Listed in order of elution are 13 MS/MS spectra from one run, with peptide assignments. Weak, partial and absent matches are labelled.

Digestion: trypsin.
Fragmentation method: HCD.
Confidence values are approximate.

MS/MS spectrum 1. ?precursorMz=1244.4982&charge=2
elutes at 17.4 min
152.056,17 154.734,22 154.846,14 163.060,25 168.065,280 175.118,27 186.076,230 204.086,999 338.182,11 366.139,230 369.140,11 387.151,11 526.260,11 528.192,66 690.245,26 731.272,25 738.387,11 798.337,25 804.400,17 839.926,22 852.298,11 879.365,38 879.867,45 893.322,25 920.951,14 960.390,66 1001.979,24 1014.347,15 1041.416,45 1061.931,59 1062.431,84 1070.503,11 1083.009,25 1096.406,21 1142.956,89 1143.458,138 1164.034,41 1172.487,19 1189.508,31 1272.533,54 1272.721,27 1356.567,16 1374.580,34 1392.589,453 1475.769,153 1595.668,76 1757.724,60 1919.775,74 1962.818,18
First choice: EEQYN[+1298.4760]STYR
Est. probability: 0.90
Labelled peaks: ox HexNAc-2H2O at 168.07, y1 at 175.12, ox HexNAc-H2O at 186.08, ox HexNAc at 204.09, y2 at 338.18, ox HexHexNAc at 366.14, b3-H2O at 369.14, b3 at 387.15, y4 at 526.26, ox Hex2HexNAc at 528.19, Y2^2+ at 798.34, Y3^2+ at 879.37, Y3^2+ isotope at 879.87, Y4^2+ at 960.39, Y5^2+ at 1041.42, Y0 at 1189.51, Y1 at 1392.59, Y2 at 1595.67, Y3 at 1757.72, Y4 at 1919.78

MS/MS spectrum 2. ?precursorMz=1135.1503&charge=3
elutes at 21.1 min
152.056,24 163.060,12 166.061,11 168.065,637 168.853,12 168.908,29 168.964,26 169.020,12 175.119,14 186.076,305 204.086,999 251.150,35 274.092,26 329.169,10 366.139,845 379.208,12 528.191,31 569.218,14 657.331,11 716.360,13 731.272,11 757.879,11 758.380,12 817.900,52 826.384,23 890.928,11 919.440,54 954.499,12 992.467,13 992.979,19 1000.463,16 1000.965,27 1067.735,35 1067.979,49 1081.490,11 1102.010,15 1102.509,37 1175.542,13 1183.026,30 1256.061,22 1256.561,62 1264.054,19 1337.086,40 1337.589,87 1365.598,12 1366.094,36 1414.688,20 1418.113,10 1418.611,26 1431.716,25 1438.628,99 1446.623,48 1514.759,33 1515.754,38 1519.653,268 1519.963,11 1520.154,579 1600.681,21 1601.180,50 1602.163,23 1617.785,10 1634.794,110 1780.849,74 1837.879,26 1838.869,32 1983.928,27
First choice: IHQN[+1971.7189]ITYQVC[+57.0215]R
Est. probability: 0.90
Labelled peaks: ox HexNAc-2H2O at 168.07, y1 at 175.12, ox HexNAc-H2O at 186.08, ox HexNAc at 204.09, b2 at 251.15, ox HexHexNAc at 366.14, b3 at 379.21, ox Hex2HexNAc at 528.19, Y0^2+ at 716.36, Y1^2+ at 817.90, y6 at 826.38, Y1+Fuc^2+ at 890.93, Y2^2+ at 919.44, Y2+Fuc^2+ at 992.47, Y3^2+ at 1000.46, Y3^2+ isotope at 1000.97, Y4^2+ at 1081.49, Y0 at 1431.72, Y1 at 1634.79, Y1+Fuc at 1780.85, Y2 at 1837.88, Y2 isotope at 1838.87, Y2+Fuc at 1983.93

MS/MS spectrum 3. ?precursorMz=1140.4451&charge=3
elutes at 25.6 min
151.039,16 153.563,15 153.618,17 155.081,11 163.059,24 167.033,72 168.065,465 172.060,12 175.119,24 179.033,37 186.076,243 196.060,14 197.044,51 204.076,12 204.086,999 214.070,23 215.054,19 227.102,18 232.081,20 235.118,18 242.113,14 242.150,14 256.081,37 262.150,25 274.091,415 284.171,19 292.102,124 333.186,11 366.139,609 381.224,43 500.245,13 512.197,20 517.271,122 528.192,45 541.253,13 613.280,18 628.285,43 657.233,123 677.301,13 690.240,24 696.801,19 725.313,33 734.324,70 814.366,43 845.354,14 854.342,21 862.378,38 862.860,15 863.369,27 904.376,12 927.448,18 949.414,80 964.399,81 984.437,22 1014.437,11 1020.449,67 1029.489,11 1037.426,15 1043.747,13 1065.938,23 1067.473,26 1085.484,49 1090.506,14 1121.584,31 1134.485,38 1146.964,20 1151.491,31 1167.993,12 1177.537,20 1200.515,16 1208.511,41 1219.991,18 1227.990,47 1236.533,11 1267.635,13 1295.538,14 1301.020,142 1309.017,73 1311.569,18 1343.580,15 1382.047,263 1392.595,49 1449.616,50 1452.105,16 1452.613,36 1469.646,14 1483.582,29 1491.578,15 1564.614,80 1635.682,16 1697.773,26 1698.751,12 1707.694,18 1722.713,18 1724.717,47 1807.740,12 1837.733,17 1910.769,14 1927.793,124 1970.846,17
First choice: C[+57.0215]SGN[+1694.6027]ESYLWSC[+57.0215]PHK
Est. probability: 0.90
Labelled peaks: ox HexNAc-2H2O at 168.07, ox HexNAc-H2O at 186.08, ox HexNAc at 204.09, int. PH at 235.12, ox NeuAc-H2O at 274.09, y2 at 284.17, ox NeuAc at 292.10, ox HexHexNAc at 366.14, y3 at 381.22, ox HexHexNAcFuc at 512.20, ox Hex2HexNAc at 528.19, y4 at 541.25, y5 at 628.29, ox HexHexNAcNeuAc at 657.23, y6 at 814.37, Y0^2+ at 862.86, y7 at 927.45, Y1^2+ at 964.40, Y1+Fuc^2+ at 1037.43, Y2^2+ at 1065.94, y8 at 1090.51, Y3^2+ at 1146.96, y9 at 1177.54, Y4^2+ at 1227.99, Y5^2+ at 1309.02, Y0 at 1724.72, Y1 at 1927.79

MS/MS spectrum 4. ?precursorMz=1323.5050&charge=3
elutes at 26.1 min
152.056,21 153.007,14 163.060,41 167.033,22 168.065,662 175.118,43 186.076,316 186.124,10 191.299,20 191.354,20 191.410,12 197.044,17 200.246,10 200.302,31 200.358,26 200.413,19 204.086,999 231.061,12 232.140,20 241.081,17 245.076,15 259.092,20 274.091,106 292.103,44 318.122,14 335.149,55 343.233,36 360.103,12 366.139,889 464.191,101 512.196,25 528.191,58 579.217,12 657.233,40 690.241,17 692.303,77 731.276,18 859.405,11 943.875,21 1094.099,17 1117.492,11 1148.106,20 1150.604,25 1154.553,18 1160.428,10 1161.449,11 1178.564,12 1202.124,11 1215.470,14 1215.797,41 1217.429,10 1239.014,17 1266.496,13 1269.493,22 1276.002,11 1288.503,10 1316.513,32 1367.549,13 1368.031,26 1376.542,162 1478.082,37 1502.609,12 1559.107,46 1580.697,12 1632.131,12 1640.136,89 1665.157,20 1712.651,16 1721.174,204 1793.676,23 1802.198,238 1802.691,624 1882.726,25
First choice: C[+57.0215]DSGFALDSEERNC[+57.0215]TDIDEC[+57.0215]R with an N-glycan of about 1420 Da, composition not settled
Est. probability: 0.90
Labelled peaks: ox HexNAc-2H2O at 168.07, y1 at 175.12, ox HexNAc-H2O at 186.08, ox HexNAc at 204.09, int. EE-H2O at 241.08, int. DE at 245.08, int. EE at 259.09, y2-NH3 at 318.12, y2 at 335.15, ox HexHexNAc at 366.14, y3 at 464.19, ox Hex2HexNAc at 528.19, y4 at 579.22, y5 at 692.30, b12 at 1367.55, Y1^2+ at 1376.54, Y2^2+ at 1478.08, Y3^2+ at 1559.11, Y4^2+ at 1640.14

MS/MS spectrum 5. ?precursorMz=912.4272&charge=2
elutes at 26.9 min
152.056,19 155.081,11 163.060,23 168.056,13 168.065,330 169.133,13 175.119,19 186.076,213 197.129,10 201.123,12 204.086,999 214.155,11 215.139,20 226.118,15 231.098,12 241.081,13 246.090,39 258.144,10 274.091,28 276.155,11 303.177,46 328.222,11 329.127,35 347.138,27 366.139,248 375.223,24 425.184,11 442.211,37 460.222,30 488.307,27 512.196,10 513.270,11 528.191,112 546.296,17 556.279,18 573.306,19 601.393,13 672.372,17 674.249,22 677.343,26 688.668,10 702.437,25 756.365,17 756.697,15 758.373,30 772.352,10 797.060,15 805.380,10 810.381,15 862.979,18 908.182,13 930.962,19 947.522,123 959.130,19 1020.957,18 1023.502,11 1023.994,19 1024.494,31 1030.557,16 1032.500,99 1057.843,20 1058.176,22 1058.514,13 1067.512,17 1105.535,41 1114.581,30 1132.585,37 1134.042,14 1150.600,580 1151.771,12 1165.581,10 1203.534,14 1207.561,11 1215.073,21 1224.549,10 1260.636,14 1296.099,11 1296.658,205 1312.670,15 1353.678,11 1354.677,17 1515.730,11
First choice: N[+876.3223]MTLLVEK
Est. probability: 0.90
Labelled peaks: ox HexNAc-2H2O at 168.07, ox HexNAc-H2O at 186.08, int. TL-H2O at 197.13, ox HexNAc at 204.09, int. TL at 215.14, b2 at 246.09, y2-H2O at 258.14, y2 at 276.16, int. TLL at 328.22, b3-H2O at 329.13, b3 at 347.14, ox HexHexNAc at 366.14, y3 at 375.22, b4-H2O at 442.21, b4 at 460.22, y4 at 488.31, ox HexHexNAcFuc at 512.20, ox Hex2HexNAc at 528.19, b5-NH3 at 556.28, b5 at 573.31, y5 at 601.39, b6 at 672.37, Y2^2+ at 677.34, y6 at 702.44, Y3^2+ at 758.37, Y0 at 947.52, Y1 at 1150.60, Y1+Fuc at 1296.66, Y2 at 1353.68, Y2 isotope at 1354.68, Y3 at 1515.73

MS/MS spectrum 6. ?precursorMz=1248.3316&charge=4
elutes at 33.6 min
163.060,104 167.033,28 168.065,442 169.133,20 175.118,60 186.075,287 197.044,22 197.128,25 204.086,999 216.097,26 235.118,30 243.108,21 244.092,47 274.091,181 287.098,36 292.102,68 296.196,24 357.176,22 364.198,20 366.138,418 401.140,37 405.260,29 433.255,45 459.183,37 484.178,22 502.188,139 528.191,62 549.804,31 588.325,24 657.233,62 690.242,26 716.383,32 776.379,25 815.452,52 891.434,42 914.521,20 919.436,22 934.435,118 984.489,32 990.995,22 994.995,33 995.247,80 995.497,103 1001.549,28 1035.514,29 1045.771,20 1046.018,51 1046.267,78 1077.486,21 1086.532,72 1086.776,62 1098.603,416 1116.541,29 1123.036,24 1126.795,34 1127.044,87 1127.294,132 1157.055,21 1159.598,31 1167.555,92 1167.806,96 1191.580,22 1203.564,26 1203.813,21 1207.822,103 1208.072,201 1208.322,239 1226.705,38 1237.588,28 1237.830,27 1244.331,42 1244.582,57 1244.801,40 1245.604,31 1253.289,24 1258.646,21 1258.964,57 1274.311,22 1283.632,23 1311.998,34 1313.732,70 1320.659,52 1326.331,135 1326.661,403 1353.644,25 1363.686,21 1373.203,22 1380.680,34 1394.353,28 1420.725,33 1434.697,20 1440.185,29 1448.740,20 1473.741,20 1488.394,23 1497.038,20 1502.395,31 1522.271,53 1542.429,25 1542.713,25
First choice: unknown

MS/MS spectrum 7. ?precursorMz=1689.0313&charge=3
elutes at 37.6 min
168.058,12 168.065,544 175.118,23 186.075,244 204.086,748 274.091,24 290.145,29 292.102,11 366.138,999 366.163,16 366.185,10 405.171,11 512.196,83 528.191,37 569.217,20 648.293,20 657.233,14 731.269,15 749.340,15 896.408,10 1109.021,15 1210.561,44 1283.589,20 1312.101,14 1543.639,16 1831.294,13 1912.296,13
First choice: SLGSGGSVSQLFSNFTGSVDDR plus an N-glycan near 2848 Da; its composition is open
Est. probability: 0.90
Labelled peaks: ox HexNAc-2H2O at 168.07, y1 at 175.12, ox HexNAc-H2O at 186.08, ox HexNAc at 204.09, y2 at 290.15, ox HexHexNAc at 366.14, y3 at 405.17, ox HexHexNAcFuc at 512.20, ox Hex2HexNAc at 528.19, y6 at 648.29, y7 at 749.34, y8 at 896.41, Y0^2+ at 1109.02, Y1^2+ at 1210.56, Y1+Fuc^2+ at 1283.59, Y2^2+ at 1312.10

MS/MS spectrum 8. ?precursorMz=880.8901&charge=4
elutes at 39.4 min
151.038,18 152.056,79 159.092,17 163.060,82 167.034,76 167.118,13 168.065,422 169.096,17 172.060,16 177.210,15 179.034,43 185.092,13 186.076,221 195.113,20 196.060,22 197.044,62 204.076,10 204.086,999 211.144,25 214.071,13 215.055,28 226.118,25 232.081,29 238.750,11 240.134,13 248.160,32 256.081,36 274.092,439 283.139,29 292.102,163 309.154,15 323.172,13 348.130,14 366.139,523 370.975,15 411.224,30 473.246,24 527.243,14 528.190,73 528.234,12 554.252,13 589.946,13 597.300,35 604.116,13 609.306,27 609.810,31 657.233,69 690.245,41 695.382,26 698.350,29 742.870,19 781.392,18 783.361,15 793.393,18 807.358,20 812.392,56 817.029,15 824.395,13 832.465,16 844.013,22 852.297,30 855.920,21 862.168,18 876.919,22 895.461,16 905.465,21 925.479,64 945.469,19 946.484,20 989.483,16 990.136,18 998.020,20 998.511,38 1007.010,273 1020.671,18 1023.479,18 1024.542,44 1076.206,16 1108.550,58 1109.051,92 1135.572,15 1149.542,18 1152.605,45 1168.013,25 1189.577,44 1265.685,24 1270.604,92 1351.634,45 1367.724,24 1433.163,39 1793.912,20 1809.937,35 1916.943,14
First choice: LN[+1710.5977]DTTLQVLNTWYTK
Est. probability: 0.90
Labelled peaks: W immonium at 159.09, ox HexNAc-2H2O at 168.07, ox HexNAc-H2O at 186.08, ox HexNAc at 204.09, y2 at 248.16, ox NeuAc-H2O at 274.09, ox NeuAc at 292.10, ox HexHexNAc at 366.14, y3 at 411.22, b5-H2O at 527.24, ox Hex2HexNAc at 528.19, b5-NH3 at 528.23, y4 at 597.30, ox HexHexNAcNeuAc at 657.23, y5 at 698.35, Y3^3+ at 793.39, y6 at 812.39, Y0^2+ at 905.47, y7 at 925.48, Y1^2+ at 1007.01, y8 at 1024.54, Y2^2+ at 1108.55, Y2^2+ isotope at 1109.05, y9-NH3 at 1135.57, y9 at 1152.61, Y3^2+ at 1189.58, y10 at 1265.69, Y4^2+ at 1270.60, Y5^2+ at 1351.63, Y0 at 1809.94

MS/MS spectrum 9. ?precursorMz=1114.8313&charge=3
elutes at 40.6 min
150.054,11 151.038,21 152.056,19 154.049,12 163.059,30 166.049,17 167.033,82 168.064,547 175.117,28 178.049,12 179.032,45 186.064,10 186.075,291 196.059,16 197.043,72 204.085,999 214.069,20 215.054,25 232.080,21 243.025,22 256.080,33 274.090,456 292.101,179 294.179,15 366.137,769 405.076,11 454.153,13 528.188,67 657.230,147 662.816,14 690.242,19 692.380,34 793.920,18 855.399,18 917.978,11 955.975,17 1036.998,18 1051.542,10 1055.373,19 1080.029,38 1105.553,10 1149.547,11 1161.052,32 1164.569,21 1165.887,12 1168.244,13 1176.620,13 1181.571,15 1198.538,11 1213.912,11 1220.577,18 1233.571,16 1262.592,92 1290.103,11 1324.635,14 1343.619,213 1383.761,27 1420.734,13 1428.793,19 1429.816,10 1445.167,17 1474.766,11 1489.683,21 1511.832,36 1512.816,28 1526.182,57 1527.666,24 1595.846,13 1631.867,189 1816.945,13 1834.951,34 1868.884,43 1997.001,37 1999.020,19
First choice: no peptide assigned

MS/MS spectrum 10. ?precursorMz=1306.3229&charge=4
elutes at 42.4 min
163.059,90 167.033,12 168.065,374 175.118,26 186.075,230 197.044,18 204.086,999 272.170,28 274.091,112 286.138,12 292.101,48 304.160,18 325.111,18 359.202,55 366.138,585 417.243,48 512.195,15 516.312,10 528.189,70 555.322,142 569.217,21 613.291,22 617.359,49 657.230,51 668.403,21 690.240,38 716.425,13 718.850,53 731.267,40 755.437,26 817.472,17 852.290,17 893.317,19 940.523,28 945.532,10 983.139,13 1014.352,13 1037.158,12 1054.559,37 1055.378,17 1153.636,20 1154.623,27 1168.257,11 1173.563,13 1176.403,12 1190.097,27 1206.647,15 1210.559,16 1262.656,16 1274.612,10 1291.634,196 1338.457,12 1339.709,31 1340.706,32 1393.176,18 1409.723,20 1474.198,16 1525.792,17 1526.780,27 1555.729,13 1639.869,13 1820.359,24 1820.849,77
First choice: unassigned

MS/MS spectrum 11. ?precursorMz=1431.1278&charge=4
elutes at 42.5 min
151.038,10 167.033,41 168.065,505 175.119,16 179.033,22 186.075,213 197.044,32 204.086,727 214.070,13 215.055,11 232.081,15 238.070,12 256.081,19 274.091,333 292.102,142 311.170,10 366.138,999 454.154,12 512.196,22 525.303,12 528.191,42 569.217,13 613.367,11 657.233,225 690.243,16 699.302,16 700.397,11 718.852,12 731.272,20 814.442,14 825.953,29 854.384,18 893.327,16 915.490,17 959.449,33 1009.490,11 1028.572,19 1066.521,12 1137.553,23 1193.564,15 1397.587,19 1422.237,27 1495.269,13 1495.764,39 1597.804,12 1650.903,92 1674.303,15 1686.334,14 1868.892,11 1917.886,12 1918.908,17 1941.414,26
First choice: SN[+3081.0947]YTPITNVPPEVTVLTNSPVELR
Est. probability: 0.90
Labelled peaks: ox HexNAc-2H2O at 168.07, y1 at 175.12, ox HexNAc-H2O at 186.08, ox HexNAc at 204.09, ox NeuAc-H2O at 274.09, ox NeuAc at 292.10, int. NVP at 311.17, ox HexHexNAc at 366.14, ox HexHexNAcFuc at 512.20, int. PITNV at 525.30, ox Hex2HexNAc at 528.19, y5 at 613.37, ox HexHexNAcNeuAc at 657.23, y6 at 700.40, y7 at 814.44, y15^2+ at 825.95, y8 at 915.49, y9 at 1028.57, Y1^2+ at 1422.24, Y1+Fuc^2+ at 1495.27, Y1+Fuc^2+ isotope at 1495.76, y15 at 1650.90

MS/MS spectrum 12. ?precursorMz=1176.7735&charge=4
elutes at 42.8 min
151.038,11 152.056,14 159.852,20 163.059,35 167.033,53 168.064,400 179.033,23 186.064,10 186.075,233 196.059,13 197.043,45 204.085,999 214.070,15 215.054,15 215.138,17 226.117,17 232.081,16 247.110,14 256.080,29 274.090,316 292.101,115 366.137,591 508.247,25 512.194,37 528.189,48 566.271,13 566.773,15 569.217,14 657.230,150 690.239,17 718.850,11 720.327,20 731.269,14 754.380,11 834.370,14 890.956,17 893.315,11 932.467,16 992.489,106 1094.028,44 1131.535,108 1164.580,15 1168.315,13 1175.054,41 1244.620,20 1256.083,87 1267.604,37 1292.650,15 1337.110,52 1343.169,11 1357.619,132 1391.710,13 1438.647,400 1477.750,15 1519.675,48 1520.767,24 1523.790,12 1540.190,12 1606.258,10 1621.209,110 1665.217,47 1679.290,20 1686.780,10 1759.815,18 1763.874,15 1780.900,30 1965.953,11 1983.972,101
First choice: no peptide assigned

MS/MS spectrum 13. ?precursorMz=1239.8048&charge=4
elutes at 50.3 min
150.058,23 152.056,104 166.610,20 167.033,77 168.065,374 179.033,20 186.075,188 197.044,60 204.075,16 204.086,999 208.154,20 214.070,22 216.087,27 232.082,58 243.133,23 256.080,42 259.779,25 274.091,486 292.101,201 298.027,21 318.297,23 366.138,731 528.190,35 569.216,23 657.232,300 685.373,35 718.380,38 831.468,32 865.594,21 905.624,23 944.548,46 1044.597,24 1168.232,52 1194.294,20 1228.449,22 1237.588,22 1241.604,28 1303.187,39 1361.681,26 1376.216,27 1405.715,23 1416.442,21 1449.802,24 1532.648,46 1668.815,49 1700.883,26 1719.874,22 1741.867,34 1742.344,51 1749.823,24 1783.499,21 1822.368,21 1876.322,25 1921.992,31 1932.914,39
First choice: LSLLEEPGN[+2553.9097]GTFTVILNQLTSR
Est. probability: 0.90
Labelled peaks: ox HexNAc-2H2O at 168.07, ox HexNAc-H2O at 186.08, ox HexNAc at 204.09, int. LE at 243.13, ox NeuAc-H2O at 274.09, ox NeuAc at 292.10, ox HexHexNAc at 366.14, ox Hex2HexNAc at 528.19, ox HexHexNAcNeuAc at 657.23, b6 at 685.37, y6 at 718.38, y7 at 831.47, y8 at 944.55, b12-NH3 at 1241.60, Y1^2+ at 1303.19, Y1+Fuc^2+ at 1376.22, y13 at 1449.80, y16-NH3 at 1700.88